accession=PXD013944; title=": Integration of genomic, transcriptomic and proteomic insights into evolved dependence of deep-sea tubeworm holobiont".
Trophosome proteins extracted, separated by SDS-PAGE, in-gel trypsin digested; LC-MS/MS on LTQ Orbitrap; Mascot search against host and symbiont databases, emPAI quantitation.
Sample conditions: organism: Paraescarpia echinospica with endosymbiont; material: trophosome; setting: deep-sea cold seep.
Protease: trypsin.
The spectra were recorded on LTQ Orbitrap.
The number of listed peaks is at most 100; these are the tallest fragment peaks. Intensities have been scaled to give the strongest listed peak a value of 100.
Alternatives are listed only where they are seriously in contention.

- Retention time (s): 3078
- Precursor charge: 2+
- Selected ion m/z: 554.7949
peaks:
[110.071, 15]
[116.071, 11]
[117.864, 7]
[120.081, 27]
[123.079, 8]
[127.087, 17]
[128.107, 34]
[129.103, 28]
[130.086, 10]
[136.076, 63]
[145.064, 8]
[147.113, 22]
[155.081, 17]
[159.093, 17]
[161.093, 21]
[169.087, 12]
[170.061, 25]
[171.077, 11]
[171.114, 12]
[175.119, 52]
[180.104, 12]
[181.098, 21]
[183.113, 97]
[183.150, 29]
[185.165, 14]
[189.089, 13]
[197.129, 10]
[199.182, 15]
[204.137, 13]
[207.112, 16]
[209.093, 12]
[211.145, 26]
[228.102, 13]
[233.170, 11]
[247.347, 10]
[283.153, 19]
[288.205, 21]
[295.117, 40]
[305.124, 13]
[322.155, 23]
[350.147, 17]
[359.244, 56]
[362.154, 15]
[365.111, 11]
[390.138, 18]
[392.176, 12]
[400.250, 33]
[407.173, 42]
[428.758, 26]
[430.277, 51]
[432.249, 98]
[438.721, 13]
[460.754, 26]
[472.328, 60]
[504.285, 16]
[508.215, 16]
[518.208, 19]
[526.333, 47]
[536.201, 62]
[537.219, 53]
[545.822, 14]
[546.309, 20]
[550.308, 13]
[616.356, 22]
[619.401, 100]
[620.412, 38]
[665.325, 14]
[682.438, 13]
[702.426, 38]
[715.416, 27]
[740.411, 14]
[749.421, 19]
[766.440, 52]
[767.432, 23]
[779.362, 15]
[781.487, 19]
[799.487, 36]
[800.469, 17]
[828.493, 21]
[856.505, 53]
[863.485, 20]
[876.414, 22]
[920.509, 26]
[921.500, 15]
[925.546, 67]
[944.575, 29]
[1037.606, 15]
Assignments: y1 (175.119), y2 (288.205), y3 (359.244), y4 (472.328), y5 (619.401), y6 (766.440), y7 (863.485), y7++ (432.249), y8 (920.509), y8++ (460.754), b2 (189.089), y7-CH4SO (799.487), y7-CH4SO++ (400.250), y8-CH4SO (856.505), y8-CH4SO++ (428.758), b2-H2O (171.077), b3-H2O (228.102), a2 (161.093), immonium F (120.081)
Best hit: TSGPM(+15.99)FLALR (confidence 99%)
Mods: oxidation on M5 | Mass error: +0.5 ppm | Backbone bonds with an ion: 8 of 9 | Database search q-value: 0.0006 | Neutral mass: 1107.575 Da